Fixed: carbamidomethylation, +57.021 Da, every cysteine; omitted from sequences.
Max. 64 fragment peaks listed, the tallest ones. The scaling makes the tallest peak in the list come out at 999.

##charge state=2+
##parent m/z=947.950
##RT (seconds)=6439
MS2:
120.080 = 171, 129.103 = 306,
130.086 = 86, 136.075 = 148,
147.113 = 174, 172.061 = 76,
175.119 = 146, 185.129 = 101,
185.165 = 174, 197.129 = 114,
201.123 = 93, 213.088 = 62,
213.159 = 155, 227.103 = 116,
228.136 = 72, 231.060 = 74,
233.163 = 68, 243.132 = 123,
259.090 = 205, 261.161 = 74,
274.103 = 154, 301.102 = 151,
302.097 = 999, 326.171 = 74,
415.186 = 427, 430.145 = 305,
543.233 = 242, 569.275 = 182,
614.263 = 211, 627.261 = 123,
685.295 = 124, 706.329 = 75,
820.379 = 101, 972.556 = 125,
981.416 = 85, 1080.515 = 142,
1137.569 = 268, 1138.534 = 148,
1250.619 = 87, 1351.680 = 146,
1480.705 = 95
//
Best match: [Formyl]-SDALETLGFLNHYQMK
Confidence in the match: 0.90
Chemical formula: C84H127N21O27S; Calculated mass: 1893.8931 Da; Intensity explained: 64%; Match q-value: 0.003; Precursor neutral mass: 1893.885 Da; Residues the ladder does not order: S1-D2, F9-L10, Y13-M15
Assignments:
147.113,y1
569.275,y4
706.329,y5
820.379,y6
1080.515,y8
1137.569,y9
1250.619,y10
1351.680,y11
1480.705,y12
231.060,b2
302.097,b3
415.186,b4
129.103,y1-H2O
130.086,y1-NH3
627.261,b6-H2O
274.103,a3
185.129,AL internal
233.163,FL-CO internal
243.132,LE internal
261.161,FL internal
543.233,NHYQ internal
120.080,imm F
136.075,imm Y

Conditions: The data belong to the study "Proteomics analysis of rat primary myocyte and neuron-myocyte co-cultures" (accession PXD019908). Organism of origin: Rattus norvegicus. Sample conditions: material: neonatal cardiomyocyte and sympathetic neuron co-culture cells; treatment: co-culture with sympathetic stellate neurons. Proteins were digested with trypsin. The instrument was Q Exactive.